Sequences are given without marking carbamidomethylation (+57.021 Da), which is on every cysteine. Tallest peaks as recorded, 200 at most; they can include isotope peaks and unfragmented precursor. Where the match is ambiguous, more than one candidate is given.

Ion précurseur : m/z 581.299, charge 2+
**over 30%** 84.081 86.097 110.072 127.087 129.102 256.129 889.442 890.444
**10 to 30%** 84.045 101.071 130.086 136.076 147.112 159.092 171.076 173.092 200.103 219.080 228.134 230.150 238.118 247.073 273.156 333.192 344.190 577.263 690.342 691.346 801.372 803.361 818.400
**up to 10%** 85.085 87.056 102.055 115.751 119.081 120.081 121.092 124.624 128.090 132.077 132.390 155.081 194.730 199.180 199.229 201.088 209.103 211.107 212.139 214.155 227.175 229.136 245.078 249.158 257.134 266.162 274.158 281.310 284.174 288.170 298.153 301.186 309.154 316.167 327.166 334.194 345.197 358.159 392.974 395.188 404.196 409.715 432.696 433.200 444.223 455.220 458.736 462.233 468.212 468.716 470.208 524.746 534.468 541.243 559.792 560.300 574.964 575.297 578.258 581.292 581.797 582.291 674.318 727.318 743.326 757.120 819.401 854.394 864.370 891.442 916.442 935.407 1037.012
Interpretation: (carb)-TKAQLDEWK - confident
Modifications: carbamylation on the N-terminus
Molecular formula: C51H80N14O17
Calculated monoisotopic mass: 1160.5826 Da
Matched intensity: 59%
Bonds covered: 7 of 8
Protein match: RNA-binding protein 25 (RBM25, P49756)
Annotation:
147.112: y1
333.192: y2
462.233: y3
577.263: y4
690.342: y5
818.400: y6
889.442: y7
273.156: b2
344.190: b3
129.102: y1-H2O
130.086: y1-NH3
316.167: y2-NH3
444.223: y3-H2O
801.372: y6-NH3
256.129: b2-NH3
327.166: b3-NH3
455.220: b4-NH3
358.159: int(LDE)
84.045: imm. E-H2O
84.081: imm. K-NH3
86.097: imm. L/I
101.071: imm. Q
102.055: imm. E
159.092: imm. W
85.085: imm. K-NH3 13C
257.134: b2-NH3 13C
274.158: b2 13C
334.194: y2 13C
345.197: b3 13C
691.346: y5 13C
819.401: y6 13C
890.444: y7 13C
891.442: y7 13C2

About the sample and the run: The sample derives from Homo sapiens. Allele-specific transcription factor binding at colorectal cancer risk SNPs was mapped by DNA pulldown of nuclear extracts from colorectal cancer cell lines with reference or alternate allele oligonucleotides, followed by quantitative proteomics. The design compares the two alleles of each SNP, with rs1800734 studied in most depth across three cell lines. Enzyme used for proteolysis: trypsin. Fragment ions were generated by HCD.